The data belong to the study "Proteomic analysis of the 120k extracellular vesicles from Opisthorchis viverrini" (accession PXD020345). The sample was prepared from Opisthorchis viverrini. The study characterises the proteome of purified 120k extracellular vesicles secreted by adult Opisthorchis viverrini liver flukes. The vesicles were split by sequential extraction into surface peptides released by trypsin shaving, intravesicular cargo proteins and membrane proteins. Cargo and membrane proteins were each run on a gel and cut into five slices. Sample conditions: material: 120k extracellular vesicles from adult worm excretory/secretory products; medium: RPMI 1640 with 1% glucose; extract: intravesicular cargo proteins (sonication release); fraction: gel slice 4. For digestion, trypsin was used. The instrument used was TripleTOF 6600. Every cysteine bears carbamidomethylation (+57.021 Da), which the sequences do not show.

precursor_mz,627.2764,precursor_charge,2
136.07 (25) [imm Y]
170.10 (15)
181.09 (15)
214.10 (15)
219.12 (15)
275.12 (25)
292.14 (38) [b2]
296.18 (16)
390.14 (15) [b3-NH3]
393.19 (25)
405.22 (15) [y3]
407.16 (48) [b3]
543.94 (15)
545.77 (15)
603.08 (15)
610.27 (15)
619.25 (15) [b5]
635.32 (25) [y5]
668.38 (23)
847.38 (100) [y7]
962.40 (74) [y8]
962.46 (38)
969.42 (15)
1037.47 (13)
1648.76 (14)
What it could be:
- YQDPDTEVMR - 90%
Modifications: none
Elemental formula: C52H80N14O20S
Monoisotopic mass: 1252.5394 Da
Mass error: -0.9 ppm
Neutral mass: 1252.538 Da